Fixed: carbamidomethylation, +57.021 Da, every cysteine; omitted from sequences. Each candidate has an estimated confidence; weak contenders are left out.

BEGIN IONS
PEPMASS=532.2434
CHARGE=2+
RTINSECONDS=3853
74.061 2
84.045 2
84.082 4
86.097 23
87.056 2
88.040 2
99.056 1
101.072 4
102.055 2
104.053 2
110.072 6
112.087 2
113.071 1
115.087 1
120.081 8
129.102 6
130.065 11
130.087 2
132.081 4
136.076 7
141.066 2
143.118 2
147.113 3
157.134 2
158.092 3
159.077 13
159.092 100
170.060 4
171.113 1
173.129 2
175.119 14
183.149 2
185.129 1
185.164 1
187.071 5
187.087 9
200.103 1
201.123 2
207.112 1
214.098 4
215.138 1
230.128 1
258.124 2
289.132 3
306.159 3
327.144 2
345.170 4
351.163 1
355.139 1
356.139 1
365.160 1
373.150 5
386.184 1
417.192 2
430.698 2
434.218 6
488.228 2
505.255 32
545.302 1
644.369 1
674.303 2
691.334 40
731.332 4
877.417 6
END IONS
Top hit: DAWWAQMR
P(correct): 99%
Could also be: none in contention
Elemental formula: C48H66N14O12S
Calculated mass: 1062.4705 Da
Share of listed intensity explained: 66%
Bond coverage: 6 of 7
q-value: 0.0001
From protein: Aminopeptidase (MXAN_6822, Q1CXD4)
Organism: Myxococcus xanthus
Observed mass: 1062.472 Da
Assigned peaks:
- imm(Q-NH3), 84.045
- a1, 88.040
- imm(Q), 101.072
- imm(M), 104.053
- imm(R-NH3), 112.087
- y1-NH3, 158.092
- a2, 159.077
- imm(W), 159.092
- y1, 175.119
- b2, 187.071
- internal-AQ, 200.103
- internal-AW-CO, 230.128
- internal-AW, 258.124
- y2-NH3, 289.132
- y2, 306.159
- b3-H2O, 355.139
- b3, 373.150
- internal-WAQ, 386.184
- y3-NH3, 417.192
- y6-NH3^2+, 430.698
- y3, 434.218
- y4-NH3, 488.228
- y4, 505.255
- y5-NH3, 674.303
- y5, 691.334
- y6, 877.417

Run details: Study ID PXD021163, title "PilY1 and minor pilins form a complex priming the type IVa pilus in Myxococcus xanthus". Organism of origin: Myxococcus xanthus DK 1622. Conditions of this sample: strain: DK1622 derivative. Proteins were cut into peptides with trypsin. Analysis was carried out on Q Exactive.